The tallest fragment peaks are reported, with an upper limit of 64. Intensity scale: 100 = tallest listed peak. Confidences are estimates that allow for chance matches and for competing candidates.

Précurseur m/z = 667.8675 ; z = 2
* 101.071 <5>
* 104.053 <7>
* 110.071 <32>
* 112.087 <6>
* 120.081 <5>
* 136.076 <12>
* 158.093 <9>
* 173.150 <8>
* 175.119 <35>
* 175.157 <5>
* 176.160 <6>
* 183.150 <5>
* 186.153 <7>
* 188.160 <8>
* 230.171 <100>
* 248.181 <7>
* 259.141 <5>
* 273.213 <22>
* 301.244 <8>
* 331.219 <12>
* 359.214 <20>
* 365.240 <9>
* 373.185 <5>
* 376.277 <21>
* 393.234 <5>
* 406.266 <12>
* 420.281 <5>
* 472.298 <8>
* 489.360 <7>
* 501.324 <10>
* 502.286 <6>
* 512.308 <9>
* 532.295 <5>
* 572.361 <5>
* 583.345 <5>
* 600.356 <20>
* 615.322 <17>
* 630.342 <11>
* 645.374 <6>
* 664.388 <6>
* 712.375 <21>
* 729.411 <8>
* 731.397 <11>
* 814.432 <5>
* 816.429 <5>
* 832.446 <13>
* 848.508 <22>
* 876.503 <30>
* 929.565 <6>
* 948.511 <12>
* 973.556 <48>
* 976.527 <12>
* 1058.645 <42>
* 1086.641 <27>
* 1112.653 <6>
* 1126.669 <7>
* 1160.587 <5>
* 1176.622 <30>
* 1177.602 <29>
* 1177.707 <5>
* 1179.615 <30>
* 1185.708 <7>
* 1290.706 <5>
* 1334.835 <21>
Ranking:
1. [TMT6plex]-ELQMTLNTR	very strong
Calculated mass: 1333.7227 Da
Mass error: -1.7 ppm
Matched intensity: 31%
Bond coverage: 6 of 8
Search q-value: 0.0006
Protein: Nesprin-2 (SYNE2, Q8WXH0)
Protein positions: 1205-1213
Measured neutral mass: 1333.720 Da
Order taken from the database: L6-T8
Fragment matches: immonium Q = 101.07, immonium M = 104.05, immonium R-NH3 = 112.09, y1-NH3 = 158.09, y1 = 175.12, tag ion = 230.17, y2-NH3 = 259.14, a1 = 331.22, b1 = 359.21, y3-NH3 = 373.19, b2 = 472.30, a3 = 572.36, b3 = 600.36, b4 = 731.40, b5-H2O = 814.43, b5 = 832.45, y8 = 976.53

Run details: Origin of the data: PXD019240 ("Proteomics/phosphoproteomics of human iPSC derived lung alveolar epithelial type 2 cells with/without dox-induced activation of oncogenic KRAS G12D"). The biological source of the sample is Homo sapiens. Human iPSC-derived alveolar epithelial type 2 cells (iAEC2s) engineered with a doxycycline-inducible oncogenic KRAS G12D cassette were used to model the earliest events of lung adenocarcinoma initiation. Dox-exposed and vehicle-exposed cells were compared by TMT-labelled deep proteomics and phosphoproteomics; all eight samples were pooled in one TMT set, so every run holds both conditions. Cleavage enzyme: trypsin. Data were collected on Q Exactive HF-X. The peak lists were processed by MaxQuant, which moves fragments of known charge to their 1+ m/z.